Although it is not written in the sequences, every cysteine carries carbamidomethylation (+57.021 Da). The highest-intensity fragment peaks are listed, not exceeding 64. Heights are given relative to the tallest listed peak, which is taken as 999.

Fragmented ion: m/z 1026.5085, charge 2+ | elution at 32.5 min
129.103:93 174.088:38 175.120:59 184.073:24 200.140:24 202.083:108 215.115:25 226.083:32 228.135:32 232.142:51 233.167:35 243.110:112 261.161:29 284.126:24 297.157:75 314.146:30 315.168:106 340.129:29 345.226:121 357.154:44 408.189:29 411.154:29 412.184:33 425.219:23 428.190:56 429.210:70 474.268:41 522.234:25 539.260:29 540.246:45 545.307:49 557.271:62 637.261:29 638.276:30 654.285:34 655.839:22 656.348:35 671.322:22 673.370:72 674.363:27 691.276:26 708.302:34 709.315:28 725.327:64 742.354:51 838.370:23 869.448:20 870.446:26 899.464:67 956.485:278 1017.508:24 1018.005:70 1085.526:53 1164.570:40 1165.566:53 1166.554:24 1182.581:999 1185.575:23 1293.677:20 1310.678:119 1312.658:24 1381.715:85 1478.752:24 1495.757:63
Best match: NSLNQNAKPEGPEQAELGR
Confidence in the match: secure
Mods: none
Protein: B-cell lymphoma 6 protein (BCL6, P41182)
Protein's organism: Homo sapiens
Observed mass: 2051.002 Da
Cleavage: one end was not made by the enzyme
Interpreted peaks: y11 (1182.58); y9 (956.49); y3 (345.23); y12 (1310.68); int. NQ (243.11); b2 (202.08); b3 (315.17); y13 (1381.72); b3-18 (297.16); y6 (673.37); precursor-17^2+ (1018.01); b4 (429.21); y8 (899.46); b7-17 (725.33); y14 (1495.76); b5 (557.27); y1 (175.12); int. NQNA (428.19); y11-17 (1165.57); y10 (1085.53); b7 (742.35); y2 (232.14); y5 (545.31); b5-17 (540.25); int. NQN (357.15); y4 (474.27); y11-18 (1164.57); a2 (174.09); b6-17 (654.29); b4-17 (412.18); int. LN (228.14); int. QNA (314.15); b5-18 (539.26); b8 (870.45); y2-17 (215.12); int. AK (200.14); precursor-18^2+ (1017.51); b2-18 (184.07); int. PEG (284.13); y12^2+ (655.84)

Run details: Origin (species): Homo sapiens. The study maps post-translational modification sites of the transcriptional repressor BCL6 and identifies its interacting proteins. BCL6 immunocomplexes were separated by gel, and the BCL6 band was excised and analysed by mass spectrometry. Proteins were proteolysed with trypsin. Fragmentation: HCD; instrument: Orbitrap Fusion Lumos.